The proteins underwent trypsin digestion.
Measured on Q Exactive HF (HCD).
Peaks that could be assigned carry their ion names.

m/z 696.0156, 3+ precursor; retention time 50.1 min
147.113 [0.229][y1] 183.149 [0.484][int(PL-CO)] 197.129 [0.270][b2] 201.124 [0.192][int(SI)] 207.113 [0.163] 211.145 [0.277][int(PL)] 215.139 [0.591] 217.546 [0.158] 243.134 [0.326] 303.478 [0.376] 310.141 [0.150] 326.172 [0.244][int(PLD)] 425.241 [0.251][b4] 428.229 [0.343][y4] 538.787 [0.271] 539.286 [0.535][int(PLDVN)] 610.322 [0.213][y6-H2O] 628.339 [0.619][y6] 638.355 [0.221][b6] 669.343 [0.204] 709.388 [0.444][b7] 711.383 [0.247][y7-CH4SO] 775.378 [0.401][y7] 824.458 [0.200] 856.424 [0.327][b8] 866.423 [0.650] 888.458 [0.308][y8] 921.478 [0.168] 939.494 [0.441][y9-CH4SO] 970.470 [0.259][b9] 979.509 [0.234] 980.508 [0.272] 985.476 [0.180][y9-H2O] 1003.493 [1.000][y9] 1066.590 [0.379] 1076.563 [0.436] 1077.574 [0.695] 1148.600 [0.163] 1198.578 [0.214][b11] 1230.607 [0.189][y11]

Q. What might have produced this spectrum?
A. VPLDVNAM[+15.9949]NIDLM[+15.9949]SISGHK
Reliability: very high

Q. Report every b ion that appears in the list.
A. b2, b4, b6, b7, b8, b9 and b11.

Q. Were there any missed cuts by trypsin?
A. Count: 0.

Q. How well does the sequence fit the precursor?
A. From the calculated m/z, 696.0151, an error of +0.7 ppm follows.